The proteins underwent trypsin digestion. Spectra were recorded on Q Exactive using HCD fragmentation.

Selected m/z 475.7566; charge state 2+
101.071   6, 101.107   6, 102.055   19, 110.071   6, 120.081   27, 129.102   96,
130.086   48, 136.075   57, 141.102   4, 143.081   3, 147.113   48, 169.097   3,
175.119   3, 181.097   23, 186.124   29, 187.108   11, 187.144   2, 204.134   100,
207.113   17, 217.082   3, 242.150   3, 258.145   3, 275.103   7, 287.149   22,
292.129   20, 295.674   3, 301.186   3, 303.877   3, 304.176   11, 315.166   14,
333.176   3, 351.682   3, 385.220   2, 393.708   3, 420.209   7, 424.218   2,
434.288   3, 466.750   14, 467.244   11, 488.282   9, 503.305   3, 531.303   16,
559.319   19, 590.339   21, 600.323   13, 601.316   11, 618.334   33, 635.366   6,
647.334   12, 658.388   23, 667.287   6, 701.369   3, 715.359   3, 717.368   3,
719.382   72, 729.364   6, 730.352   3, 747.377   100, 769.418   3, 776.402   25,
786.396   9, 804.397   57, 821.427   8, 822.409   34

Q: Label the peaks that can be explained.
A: [(147.113, "y1 +K"), (204.134, "y2 +G"), (333.176, "y3 +E"), (420.209, "y4 +S"), (647.334, "y6 +LN"), (304.176, "b2 +FR"), (531.303, "b4 +LN"), (618.334, "b5 +S"), (747.377, "b6 +E"), (804.397, "b7 +G"), (129.102, "y1-H2O"), (130.086, "y1-NH3"), (186.124, "y2-H2O"), (187.108, "y2-NH3"), (315.166, "y3-H2O"), (393.708, "y7-NH3++"), (287.149, "b2-NH3"), (600.323, "b5-H2O"), (729.364, "b6-H2O"), (730.352, "b6-NH3"), (503.305, "a4"), (590.339, "a5"), (719.382, "a6"), (776.402, "a7"), (466.750, "p-H2O++"), (467.244, "p-NH3++"), (217.082, "internal SE"), (101.107, "immonium K"), (102.055, "immonium E"), (120.081, "immonium F")]

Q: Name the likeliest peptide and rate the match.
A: FRLNSEGK
Estimated probability: 0.99

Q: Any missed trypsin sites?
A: After R2; 1 in total.

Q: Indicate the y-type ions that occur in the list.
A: y1, y2, y3, y4 and y6.

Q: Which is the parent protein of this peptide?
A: Peroxynitrite isomerase THAP4 (THAP4, Q8WY91), residues 543 to 550.